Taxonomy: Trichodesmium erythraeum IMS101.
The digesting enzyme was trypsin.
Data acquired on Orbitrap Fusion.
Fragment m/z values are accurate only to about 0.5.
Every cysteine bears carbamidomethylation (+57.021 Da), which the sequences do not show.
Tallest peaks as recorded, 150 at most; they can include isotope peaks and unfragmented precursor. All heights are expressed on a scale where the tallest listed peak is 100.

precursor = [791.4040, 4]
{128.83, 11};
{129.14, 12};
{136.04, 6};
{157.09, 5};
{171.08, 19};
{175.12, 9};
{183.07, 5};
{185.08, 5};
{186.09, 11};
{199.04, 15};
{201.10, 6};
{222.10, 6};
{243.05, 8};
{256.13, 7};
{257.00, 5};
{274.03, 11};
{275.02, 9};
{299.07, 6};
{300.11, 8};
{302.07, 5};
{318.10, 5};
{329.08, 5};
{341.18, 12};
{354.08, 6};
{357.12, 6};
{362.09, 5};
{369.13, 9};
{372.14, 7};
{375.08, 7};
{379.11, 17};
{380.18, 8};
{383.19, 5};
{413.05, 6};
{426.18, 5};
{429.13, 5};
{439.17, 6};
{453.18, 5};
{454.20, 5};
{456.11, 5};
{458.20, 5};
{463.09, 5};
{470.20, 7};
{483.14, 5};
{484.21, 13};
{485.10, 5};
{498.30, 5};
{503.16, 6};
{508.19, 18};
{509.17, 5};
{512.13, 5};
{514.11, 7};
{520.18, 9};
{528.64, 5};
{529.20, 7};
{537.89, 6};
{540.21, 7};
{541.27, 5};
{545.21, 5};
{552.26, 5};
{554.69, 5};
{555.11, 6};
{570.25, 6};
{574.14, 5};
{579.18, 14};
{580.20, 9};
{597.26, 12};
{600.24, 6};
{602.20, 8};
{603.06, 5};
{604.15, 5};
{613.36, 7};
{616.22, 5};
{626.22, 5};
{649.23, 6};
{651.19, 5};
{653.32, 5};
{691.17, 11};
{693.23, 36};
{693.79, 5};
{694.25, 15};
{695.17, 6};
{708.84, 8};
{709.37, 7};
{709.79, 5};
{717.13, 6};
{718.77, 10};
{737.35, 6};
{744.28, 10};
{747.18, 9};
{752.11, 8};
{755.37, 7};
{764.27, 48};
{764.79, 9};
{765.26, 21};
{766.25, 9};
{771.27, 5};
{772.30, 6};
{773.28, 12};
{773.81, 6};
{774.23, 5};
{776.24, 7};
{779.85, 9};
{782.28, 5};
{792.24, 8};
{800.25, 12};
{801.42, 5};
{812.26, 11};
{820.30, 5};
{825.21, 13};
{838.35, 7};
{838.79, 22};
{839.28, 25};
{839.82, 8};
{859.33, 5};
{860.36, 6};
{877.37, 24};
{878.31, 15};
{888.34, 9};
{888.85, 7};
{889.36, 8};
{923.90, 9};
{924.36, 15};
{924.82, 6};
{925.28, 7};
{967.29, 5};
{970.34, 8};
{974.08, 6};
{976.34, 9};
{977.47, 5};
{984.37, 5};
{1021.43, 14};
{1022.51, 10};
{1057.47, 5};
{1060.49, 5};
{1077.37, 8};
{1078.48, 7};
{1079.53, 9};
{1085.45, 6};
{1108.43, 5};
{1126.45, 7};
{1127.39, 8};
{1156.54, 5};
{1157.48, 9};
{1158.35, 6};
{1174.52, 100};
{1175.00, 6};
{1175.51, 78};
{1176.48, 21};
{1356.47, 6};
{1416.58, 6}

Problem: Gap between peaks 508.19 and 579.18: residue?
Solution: They sit 70.99 apart, and that matches alanine (A) (residue mass 71.04).

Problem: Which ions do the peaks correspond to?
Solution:
y1 +R	175.12
y3 +GF	379.11
y4 +E	508.19
y5 +A	579.18
y6 +N	693.23
y7 +A	764.27
y8 +I	877.37
y9 +V	976.34
y11 +PT	1174.52
y14 +GGK	1416.58
y14²⁺	708.84
y15²⁺ +E	773.28
y16²⁺ +M	838.79
y17²⁺ +V	888.34
y18²⁺ +A	924.36
b2 +VV	199.04
b3 +G	256.13
b4 +I	369.13
b5 +D	484.21
b6 +L	597.26
b8 +GT	755.37
b10 +TN	970.34
b11 +S	1057.47
b15²⁺	744.28
y3-NH3	362.09
y8-H2O	859.33
y8-NH3	860.36
y10-NH3	1060.49
y11-H2O	1156.54
y11-NH3	1157.48
b8-H2O	737.35
b9-H2O	838.35
a2	171.08
a4	341.18
b5 isotope	485.10
y4 isotope	509.17
y8 isotope	878.31
y9 isotope	977.47
y11-NH3 isotope	1158.35

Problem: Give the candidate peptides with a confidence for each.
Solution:
1. VVGIDLGTTNSCVAVMEGGKPTVIANAEGFR (99%)

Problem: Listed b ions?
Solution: b2, b3, b4, b5, b6, b8, b10, b11 and b15.

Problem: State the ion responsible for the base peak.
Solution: m/z 1174.52: y11, the last 11 residues (PTVIANAEGFR), charge 1+.